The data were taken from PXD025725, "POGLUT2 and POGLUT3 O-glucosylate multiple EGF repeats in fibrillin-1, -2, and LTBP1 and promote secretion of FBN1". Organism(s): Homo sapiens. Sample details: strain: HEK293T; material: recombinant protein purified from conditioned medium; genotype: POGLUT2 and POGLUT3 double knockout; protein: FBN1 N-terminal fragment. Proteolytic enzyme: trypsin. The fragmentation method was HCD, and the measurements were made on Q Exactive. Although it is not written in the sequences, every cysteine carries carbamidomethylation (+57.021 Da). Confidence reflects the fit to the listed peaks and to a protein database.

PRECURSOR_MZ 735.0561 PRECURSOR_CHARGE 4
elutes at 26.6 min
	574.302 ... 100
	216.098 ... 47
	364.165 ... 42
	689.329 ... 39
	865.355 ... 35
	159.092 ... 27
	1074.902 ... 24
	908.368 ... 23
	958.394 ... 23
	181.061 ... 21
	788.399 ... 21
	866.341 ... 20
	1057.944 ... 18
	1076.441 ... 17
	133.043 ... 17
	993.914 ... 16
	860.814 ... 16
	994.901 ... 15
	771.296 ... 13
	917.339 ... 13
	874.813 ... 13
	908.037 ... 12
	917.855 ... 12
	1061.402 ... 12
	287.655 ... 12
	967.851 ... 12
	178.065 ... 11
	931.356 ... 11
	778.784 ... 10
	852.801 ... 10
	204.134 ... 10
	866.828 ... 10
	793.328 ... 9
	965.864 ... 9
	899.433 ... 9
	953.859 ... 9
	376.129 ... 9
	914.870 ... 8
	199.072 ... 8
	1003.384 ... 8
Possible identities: no reliable match